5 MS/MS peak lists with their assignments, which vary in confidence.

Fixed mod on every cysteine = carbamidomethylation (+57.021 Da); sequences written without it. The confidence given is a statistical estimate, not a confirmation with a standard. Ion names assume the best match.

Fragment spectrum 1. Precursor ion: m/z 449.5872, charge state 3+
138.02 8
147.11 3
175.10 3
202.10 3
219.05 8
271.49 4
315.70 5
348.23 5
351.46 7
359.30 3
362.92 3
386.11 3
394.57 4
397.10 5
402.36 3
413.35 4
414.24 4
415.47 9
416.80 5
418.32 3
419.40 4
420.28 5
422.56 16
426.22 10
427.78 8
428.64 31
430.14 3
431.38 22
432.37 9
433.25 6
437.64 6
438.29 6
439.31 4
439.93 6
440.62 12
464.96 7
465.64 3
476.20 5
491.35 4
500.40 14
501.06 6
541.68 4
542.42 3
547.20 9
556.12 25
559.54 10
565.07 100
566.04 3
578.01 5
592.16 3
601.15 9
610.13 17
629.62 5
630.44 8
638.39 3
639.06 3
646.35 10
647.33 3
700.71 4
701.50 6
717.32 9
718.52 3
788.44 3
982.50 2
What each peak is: y4 at 431.38; y12²⁺ at 610.13; y5 at 559.54; b6 at 646.35; b12²⁺ or y12-H2O²⁺ at 601.15; b5 at 547.20; b7 at 717.32; y6 at 630.44; y7²⁺ at 351.46; y10²⁺ at 501.06; y7 at 701.50; b4 at 476.20; y4-H2O at 413.35; y1 at 147.11; b7²⁺ at 359.30; b8 at 788.44; b6 isotope at 647.33
Best match: KAM[Oxidation]EAVAAQGKVK
Reliability: very strong
Chemical formula: C57H103N17O18S
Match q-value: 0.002
From protein: Phosphoglycerate mutase 1 (Pgam1, Q9DBJ1)

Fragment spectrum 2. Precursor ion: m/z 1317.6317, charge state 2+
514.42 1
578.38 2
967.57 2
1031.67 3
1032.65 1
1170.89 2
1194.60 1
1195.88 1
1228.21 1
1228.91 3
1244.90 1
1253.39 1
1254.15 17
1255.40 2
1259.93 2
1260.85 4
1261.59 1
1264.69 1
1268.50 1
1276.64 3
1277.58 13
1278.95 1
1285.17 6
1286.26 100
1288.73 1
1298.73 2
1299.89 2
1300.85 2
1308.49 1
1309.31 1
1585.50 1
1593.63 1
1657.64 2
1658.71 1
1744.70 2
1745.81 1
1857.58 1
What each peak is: y9 at 1031.67; b13-NH3 at 1276.64; y23²⁺ at 1259.93; y10 at 1194.60; y9 isotope at 1032.65
Best match: DLYANTVLSGGTTM[Oxidation]YPGIADRM[Oxidation]QK
Reliability: weak
Next best: DLYANTVLSGGTTM[Oxidation]YPGLADRM[Oxidation]QK (weak)

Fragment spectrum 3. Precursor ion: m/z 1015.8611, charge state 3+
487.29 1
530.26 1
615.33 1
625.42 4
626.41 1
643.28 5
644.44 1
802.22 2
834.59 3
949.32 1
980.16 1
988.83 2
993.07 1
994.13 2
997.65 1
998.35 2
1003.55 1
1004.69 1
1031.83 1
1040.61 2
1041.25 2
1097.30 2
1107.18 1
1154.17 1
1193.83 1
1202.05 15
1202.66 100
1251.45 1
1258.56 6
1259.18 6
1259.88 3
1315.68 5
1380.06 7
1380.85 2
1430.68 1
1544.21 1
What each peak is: y20²⁺ at 1202.05; y23²⁺ at 1380.06; y21²⁺ at 1258.56; b5 at 643.28; b5-H2O at 625.42; y7 at 834.59; y18²⁺ at 1097.30; b5-H2O isotope at 626.41; b5 isotope at 644.44
Best match: WTELLPLIQQYEVVRLDDCGLTEVR
Reliability: strong
Chemical formula: C136H217N35O42S
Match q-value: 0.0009
From protein: Ribonuclease inhibitor (Rnh1, Q91VI7)

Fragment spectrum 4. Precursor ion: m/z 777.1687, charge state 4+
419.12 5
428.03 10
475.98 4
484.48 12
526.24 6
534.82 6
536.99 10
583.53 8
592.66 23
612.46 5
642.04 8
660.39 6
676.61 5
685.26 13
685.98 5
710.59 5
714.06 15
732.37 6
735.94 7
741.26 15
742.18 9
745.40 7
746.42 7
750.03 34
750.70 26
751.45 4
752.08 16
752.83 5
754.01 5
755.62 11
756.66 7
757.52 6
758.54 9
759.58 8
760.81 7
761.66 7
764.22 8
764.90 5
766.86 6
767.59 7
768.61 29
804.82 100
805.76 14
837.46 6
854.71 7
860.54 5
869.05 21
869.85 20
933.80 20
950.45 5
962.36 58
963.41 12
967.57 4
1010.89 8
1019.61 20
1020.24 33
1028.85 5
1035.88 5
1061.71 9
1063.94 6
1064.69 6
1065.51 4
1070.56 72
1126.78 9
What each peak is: y15²⁺ at 804.82; y18²⁺ at 962.36; b14²⁺ at 750.03; b11²⁺ at 592.66; y16²⁺ at 869.05; y19²⁺ or b19-H2O²⁺ at 1019.61; y17²⁺ at 933.80; y20³⁺ at 714.06; b13²⁺ at 685.26; b9²⁺ at 484.48; b8²⁺ or y4 at 428.03; y15³⁺ at 536.99; y21²⁺ at 1126.78; y18³⁺ at 642.04; b8-NH3 at 837.46; y7 at 710.59; b6 at 612.46; b9 at 967.57
Best match: QGKAQVEIITDGEEPAEM[Oxidation]IQVLGPKPALK
Reliability: strong
Chemical formula: C136H229N35O45S
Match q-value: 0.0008
From protein: Macrophage-capping protein (Capg, P24452)

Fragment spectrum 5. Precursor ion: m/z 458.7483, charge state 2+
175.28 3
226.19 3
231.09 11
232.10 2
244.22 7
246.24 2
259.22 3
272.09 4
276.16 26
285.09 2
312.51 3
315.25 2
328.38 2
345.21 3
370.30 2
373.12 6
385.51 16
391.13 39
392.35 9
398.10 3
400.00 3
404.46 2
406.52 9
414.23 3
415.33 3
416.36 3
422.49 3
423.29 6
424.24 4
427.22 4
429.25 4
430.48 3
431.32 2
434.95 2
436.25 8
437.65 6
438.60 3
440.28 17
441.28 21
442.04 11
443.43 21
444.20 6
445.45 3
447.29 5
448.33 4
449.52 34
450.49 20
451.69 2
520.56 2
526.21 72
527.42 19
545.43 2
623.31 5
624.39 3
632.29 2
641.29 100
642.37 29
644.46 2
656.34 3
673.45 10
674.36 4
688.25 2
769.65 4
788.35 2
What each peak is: y6 at 641.29; y5 at 526.21; b3 at 391.13; precursor-H2O²⁺ at 449.52; y6 isotope at 642.37; b2 at 276.16; y7²⁺ or b7²⁺ at 385.51; b6 at 673.45; y2 at 244.22; b3-H2O at 373.12; y6-H2O at 623.31; b6 isotope at 674.36; y4 at 429.25; b2-NH3 at 259.22; b6-NH3 at 656.34; y3 at 315.25
Best match: FKDPNAPK
Reliability: very strong
Chemical formula: C42H65N11O12
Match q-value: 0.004

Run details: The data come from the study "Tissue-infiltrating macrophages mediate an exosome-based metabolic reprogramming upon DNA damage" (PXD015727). The sample originates from Mus musculus. Proteins were proteolysed with trypsin. Data acquired on LTQ Orbitrap. Fragment m/z values are accurate only to about 0.5.